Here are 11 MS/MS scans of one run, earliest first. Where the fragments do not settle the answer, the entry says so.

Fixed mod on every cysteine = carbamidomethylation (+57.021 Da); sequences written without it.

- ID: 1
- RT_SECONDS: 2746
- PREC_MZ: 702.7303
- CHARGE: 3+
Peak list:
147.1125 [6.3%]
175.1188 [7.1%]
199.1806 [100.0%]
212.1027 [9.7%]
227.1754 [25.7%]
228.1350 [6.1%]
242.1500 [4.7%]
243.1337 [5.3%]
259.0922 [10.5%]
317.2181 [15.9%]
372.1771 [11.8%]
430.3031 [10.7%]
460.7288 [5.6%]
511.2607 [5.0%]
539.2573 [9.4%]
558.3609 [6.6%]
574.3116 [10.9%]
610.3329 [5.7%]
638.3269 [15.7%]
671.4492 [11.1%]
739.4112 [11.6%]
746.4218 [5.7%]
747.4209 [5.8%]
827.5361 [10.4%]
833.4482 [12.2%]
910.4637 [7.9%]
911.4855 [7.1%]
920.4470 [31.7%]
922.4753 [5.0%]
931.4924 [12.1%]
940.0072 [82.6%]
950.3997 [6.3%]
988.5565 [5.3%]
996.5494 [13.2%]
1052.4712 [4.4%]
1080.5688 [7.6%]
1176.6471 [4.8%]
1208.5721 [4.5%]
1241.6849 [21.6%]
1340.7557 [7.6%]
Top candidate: IIGGVSTHVGNNEGVLQIGIK picked at isotope +1
ID confidence: near certain, 99%
Matched peaks: 147.1125: y1, 199.1806: a2, 227.1754: b2, 228.1350: int(IGG), 242.1500: int(LQ), 317.2181: y3, 430.3031: y4, 558.3609: y5, 671.4492: y6, 739.4112: y14^2+, 747.4209: b8-H2O, 827.5361: y8, 833.4482: y16^2+, 931.4924: y19-NH3^2+, 940.0072: y19^2+, 996.5494: y20^2+, 1241.6849: y12, 1340.7557: y13

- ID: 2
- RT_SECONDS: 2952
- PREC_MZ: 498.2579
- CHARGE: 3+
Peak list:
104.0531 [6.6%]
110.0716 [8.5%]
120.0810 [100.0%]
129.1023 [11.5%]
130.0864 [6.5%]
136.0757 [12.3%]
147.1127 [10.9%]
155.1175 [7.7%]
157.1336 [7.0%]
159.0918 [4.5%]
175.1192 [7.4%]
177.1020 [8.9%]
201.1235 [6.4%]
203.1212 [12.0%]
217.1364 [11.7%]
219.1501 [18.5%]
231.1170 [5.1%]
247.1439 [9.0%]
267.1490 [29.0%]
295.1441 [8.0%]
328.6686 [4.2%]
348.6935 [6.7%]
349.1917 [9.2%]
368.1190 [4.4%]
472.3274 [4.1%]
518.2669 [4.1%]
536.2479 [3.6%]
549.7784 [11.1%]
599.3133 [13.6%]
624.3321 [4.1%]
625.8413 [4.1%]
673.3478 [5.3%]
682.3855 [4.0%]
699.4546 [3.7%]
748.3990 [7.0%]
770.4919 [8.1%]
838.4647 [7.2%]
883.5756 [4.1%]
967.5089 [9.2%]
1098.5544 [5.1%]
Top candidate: FFVMETLKDAYK picked at isotope +1
ID confidence: near certain, 99%
Matched peaks: 104.0531: immonium M, 120.0810: immonium F, 129.1023: y1-H2O, 130.0864: y1-NH3, 136.0757: immonium Y, 147.1127: y1, 203.1212: int(VM-CO), 219.1501: int(FV-CO), 231.1170: int(VM), 247.1439: int(FV), 267.1490: a2, 295.1441: b2, 549.7784: y9^2+, 599.3133: y10^2+, 624.3321: y5, 838.4647: y7, 967.5089: y8, 1098.5544: y9

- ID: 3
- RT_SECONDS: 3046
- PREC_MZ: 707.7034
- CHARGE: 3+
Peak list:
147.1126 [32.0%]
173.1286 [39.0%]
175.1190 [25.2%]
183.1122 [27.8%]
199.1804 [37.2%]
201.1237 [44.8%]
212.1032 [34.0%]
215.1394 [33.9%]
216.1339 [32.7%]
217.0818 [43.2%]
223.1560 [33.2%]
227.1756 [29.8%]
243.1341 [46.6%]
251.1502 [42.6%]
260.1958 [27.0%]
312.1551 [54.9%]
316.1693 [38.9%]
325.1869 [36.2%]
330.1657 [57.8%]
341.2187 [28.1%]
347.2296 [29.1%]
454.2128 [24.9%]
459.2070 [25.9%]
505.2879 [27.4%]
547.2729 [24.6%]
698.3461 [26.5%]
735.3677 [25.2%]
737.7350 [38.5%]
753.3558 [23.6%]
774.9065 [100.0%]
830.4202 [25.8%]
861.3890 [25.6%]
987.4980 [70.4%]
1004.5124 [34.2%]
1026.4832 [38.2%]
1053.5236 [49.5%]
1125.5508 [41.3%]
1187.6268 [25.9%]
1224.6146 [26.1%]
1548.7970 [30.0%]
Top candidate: ISELEPNLVVHESYYSKL picked at isotope +1
ID confidence: very likely, 90%
Matched peaks: 173.1286: a2, 183.1122: b2-H2O, 201.1237: b2, 260.1958: y2, 312.1551: b3-H2O, 325.1869: int(PNL), 330.1657: b3, 347.2296: y3, 459.2070: int(SELE), 774.9065: y13^2+, 830.4202: y14-H2O^2+, 1026.4832: y8, 1125.5508: y9, 1224.6146: y10, 1548.7970: y13

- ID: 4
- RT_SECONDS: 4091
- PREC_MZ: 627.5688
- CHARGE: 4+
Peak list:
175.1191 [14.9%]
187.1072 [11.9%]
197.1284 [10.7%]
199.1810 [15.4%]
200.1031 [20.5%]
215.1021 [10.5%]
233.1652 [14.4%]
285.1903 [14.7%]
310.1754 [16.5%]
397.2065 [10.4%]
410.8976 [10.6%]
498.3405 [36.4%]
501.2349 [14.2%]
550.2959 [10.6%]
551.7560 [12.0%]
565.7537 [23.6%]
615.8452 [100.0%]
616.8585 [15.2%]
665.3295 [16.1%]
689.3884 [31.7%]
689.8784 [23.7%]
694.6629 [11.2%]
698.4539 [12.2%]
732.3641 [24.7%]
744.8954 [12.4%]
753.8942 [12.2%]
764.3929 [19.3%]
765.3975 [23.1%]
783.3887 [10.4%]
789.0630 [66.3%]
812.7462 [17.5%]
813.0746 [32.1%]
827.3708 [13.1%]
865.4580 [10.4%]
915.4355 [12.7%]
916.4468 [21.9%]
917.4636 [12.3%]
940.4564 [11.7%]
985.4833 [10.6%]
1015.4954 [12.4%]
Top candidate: AAGLLEFYNEFPERPAVIASYK, carrying a sodium ion in place of a proton (+21.982 Da) at an undetermined site
ID confidence: toss-up, 40%
Matched peaks: 200.1031: b3, 310.1754: y2, 397.2065: y3, 410.8976: y11^3+, 615.8452: y11^2+, 689.3884: y12^2+, 694.6629: y17^3+, 732.3641: y18^3+, 744.8954: y13-H2O^2+, 753.8942: y13^2+, 789.0630: y20^3+, 812.7462: y21^3+, 813.0746: y21^3+ iso1

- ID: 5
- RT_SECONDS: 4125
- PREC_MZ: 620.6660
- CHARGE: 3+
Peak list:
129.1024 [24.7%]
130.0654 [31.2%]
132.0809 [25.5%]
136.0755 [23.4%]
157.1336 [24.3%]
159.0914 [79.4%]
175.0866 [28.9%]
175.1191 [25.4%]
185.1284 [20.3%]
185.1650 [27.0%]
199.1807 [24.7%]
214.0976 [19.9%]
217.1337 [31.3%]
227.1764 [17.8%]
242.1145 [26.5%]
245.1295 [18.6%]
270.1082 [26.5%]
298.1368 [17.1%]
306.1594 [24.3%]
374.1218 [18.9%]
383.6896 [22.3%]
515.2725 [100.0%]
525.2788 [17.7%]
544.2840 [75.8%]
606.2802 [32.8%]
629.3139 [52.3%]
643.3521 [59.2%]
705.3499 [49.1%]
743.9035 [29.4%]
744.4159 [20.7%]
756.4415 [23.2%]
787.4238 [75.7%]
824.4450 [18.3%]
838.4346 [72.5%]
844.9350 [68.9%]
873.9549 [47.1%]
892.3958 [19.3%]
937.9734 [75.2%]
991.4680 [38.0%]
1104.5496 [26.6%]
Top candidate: IAGAEEADLVLLVGTNPR with a sodium ion in place of a proton (+21.982 Da) (unlocalised)
ID confidence: toss-up, 40%
Matched peaks: 157.1336: a2, 175.1191: y1, 185.1284: b2, 544.2840: y5, 643.3521: y6, 756.4415: y7, 838.4346: y16^2+, 873.9549: y17^2+, 892.3958: b9, 991.4680: b10, 1104.5496: b11

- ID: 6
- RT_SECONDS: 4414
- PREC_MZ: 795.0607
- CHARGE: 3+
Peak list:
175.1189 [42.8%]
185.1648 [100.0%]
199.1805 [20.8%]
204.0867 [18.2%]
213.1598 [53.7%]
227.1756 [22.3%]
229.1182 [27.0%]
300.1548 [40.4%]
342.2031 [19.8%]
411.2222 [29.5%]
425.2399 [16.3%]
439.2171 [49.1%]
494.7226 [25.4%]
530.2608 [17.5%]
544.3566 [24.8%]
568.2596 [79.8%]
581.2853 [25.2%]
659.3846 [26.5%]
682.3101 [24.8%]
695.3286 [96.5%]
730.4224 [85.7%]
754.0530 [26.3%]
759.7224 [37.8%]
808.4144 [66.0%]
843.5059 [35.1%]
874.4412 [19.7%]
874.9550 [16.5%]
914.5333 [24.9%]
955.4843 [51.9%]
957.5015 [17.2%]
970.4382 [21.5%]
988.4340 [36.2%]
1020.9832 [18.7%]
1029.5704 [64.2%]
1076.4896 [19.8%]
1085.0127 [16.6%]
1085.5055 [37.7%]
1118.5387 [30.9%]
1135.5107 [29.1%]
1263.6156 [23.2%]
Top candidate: LVETIGDKDYEYFINCFVR picked at isotope +2
ID confidence: very likely, 90%
Matched peaks: 175.1189: y1, 185.1648: a2, 213.1598: b2, 342.2031: b3, 425.2399: b4-H2O, 581.2853: y4, 695.3286: y5, 808.4144: y6, 955.4843: y7, 1076.4896: y17-NH3^2+, 1085.0127: y17^2+, 1085.5055: y17^2+ iso1, 1118.5387: y8, 1263.6156: b11

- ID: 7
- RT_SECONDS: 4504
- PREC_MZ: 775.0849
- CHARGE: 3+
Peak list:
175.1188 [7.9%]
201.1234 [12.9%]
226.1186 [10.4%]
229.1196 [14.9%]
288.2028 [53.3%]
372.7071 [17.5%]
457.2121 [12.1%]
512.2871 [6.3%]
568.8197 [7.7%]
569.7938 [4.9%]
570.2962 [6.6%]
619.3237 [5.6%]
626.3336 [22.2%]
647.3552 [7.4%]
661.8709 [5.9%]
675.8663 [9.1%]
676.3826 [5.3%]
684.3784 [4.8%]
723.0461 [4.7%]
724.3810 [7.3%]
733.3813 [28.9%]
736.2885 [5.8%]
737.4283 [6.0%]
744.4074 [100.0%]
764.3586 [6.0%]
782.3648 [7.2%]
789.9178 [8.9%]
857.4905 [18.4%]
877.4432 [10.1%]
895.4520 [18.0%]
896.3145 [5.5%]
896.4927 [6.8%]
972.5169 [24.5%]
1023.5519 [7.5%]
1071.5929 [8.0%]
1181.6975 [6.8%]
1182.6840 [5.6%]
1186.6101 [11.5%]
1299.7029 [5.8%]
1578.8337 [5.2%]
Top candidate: IDIDHSTIKLDVDIPMLDLR picked at isotope +1
ID confidence: near certain, 99%
Matched peaks: 175.1188: y1, 201.1234: a2, 229.1196: b2, 288.2028: y2, 372.7071: y6^2+, 457.2121: int(DIPM), 568.8197: b10^2+, 570.2962: int(PMLDL), 626.3336: b11^2+, 647.3552: y5, 675.8663: b12^2+, 724.3810: b13-H2O^2+, 733.3813: b13^2+, 744.4074: y6, 764.3586: b7-H2O, 782.3648: b7, 789.9178: b14^2+, 857.4905: y7, 877.4432: b8-H2O, 895.4520: b8, 972.5169: y8, 1023.5519: b9, 1071.5929: y9, 1186.6101: y10, 1299.7029: y11, 1578.8337: b14

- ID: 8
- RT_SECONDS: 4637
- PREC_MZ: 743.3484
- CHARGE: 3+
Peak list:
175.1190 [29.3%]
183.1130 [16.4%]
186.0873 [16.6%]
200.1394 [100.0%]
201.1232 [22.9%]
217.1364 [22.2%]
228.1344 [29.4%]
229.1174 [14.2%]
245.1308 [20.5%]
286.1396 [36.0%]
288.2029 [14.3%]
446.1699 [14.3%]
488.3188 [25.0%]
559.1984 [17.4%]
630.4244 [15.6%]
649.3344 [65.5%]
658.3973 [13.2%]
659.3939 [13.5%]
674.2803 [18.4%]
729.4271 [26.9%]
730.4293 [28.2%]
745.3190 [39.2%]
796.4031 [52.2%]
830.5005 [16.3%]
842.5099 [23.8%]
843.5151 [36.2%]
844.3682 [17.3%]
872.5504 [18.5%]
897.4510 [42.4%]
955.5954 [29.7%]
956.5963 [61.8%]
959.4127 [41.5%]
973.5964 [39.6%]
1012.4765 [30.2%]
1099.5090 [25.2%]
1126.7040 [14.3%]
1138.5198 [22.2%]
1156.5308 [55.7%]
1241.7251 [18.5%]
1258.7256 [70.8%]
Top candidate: no peptide assigned

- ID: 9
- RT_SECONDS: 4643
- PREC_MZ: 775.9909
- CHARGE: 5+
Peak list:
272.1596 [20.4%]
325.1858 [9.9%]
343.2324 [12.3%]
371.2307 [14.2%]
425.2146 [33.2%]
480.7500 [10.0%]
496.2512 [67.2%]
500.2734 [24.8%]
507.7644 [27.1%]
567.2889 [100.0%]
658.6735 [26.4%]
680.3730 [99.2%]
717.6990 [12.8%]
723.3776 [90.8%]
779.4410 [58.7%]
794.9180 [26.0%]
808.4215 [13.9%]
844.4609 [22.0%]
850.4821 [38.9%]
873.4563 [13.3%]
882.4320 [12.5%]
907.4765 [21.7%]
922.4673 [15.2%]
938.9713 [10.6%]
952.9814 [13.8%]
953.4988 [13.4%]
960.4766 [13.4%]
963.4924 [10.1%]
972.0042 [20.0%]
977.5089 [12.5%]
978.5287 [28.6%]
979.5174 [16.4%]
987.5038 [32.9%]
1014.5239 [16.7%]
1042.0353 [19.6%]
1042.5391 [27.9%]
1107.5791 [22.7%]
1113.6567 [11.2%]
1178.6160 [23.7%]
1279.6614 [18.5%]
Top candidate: TLGVEPNVIVGHSVGEVGCAYADGTLTAEQAVLAAYSR picked at isotope +1
ID confidence: very likely, 85%
Matched peaks: 272.1596: b3, 343.2324: a4, 371.2307: b4, 425.2146: y3, 496.2512: y4, 500.2734: b5, 567.2889: y5, 680.3730: y6, 779.4410: y7, 794.9180: b16^2+, 844.4609: b17^2+, 850.4821: y8, 952.9814: b19^2+, 978.5287: y9, 1107.5791: y10, 1178.6160: y11, 1279.6614: y12

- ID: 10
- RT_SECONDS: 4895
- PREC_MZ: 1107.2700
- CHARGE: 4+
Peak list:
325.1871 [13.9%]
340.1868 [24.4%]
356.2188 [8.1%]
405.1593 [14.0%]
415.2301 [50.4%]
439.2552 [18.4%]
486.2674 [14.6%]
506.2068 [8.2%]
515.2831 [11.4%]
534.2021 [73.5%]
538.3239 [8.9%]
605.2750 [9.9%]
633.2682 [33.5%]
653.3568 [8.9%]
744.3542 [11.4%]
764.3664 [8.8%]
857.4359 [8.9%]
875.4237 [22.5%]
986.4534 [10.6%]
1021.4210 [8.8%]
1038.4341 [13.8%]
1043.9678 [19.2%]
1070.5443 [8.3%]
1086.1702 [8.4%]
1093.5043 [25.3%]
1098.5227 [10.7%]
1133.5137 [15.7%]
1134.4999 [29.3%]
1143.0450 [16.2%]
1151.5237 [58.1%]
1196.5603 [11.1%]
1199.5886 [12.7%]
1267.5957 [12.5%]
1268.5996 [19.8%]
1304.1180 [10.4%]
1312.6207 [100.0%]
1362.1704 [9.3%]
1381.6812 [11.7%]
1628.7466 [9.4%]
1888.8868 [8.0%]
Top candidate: EILMNYCNIP(+15.99)CFEVPELVVDAEDANTYHNVIEEAPGNK picked at isotope +3
ID confidence: very likely, 90%
Matched peaks: 340.1868: int(PEL), 356.2188: b3, 415.2301: y4, 439.2552: int(VPEL), 486.2674: y5, 538.3239: int(PELVV), 744.3542: y7, 764.3664: b6, 857.4359: y8, 875.4237: y24^3+, 986.4534: y18^2+, 1021.4210: b8-NH3, 1038.4341: b8, 1043.9678: y19^2+, 1070.5443: y10, 1093.5043: y20^2+, 1133.5137: b9-H2O, 1134.4999: b9-NH3, 1143.0450: y21^2+, 1151.5237: b9, 1199.5886: y22^2+, 1304.1180: y24-NH3^2+, 1312.6207: y24^2+, 1362.1704: y25^2+

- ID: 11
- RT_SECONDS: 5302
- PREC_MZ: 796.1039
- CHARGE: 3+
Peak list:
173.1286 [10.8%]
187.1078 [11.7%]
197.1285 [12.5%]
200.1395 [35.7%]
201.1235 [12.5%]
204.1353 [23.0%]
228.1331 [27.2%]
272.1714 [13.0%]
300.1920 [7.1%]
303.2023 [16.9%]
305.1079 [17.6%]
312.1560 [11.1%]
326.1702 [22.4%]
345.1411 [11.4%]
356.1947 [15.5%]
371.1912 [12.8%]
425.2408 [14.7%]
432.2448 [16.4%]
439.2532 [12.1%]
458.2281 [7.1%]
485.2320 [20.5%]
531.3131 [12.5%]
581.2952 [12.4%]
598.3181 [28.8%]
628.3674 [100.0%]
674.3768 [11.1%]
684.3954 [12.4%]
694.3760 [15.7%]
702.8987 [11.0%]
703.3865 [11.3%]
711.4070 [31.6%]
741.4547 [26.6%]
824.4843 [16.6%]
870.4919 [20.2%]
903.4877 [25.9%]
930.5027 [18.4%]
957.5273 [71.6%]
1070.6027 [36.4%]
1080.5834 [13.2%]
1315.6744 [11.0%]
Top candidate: NLQELILTENFLSELPVEVGK picked at isotope +1
ID confidence: near certain, 99%
Matched peaks: 173.1286: int(LS-CO), 187.1078: y2-NH3, 197.1285: int(PV), 200.1395: a2, 201.1235: int(LS), 204.1353: y2, 228.1331: b2, 303.2023: y3, 326.1702: int(PVE), 345.1411: int(TEN), 356.1947: b3, 371.1912: int(LQE), 425.2408: int(PVEV), 432.2448: y4, 439.2532: int(ELPV), 485.2320: b4, 531.3131: y5, 581.2952: b5-NH3, 598.3181: b5, 628.3674: y6, 694.3760: b6-NH3, 711.4070: b6, 741.4547: y7, 824.4843: b7, 870.4919: y8, 957.5273: y9, 1070.6027: y10, 1315.6744: b11

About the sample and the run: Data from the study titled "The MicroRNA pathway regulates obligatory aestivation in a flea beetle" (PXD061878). This one is from Psylliodes chrysocephalus. Sample details: material: whole body, adult females (pool of 4). Enzymatic digestion was performed using trypsin. Instrument: Q Exactive, HCD.